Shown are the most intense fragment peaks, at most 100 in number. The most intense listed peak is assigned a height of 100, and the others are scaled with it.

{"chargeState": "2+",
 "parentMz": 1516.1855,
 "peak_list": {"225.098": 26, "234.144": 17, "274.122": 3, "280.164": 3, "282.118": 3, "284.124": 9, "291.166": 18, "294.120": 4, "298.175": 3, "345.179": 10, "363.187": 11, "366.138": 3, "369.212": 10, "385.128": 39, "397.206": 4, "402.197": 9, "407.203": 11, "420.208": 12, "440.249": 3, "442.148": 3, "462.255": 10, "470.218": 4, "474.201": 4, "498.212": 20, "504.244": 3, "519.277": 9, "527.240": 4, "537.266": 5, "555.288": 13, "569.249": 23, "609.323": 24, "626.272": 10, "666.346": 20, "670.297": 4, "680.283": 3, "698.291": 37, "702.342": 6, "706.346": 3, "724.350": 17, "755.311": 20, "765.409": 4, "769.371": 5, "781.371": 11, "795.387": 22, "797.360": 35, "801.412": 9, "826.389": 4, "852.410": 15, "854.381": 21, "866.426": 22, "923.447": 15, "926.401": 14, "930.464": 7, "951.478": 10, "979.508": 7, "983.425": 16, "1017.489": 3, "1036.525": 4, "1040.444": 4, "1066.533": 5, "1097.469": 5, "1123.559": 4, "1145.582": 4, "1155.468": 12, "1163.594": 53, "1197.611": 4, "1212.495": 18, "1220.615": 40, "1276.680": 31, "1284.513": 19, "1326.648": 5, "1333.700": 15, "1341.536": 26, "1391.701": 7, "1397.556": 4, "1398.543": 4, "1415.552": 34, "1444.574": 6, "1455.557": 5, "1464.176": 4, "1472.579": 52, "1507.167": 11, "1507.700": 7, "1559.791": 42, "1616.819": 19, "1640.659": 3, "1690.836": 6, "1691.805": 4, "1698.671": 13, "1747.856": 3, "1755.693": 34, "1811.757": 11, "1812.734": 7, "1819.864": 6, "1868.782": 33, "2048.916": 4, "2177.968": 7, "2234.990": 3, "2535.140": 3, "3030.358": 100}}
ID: unidentified

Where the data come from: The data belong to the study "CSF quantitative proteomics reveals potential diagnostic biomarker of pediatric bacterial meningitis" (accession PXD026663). Taxonomy: Homo sapiens. Recorded for this sample: material: cerebrospinal fluid. Digest: trypsin. Instrument | Q Exactive. Fragment peaks have been charge-reduced to 1+ wherever their charge could be determined.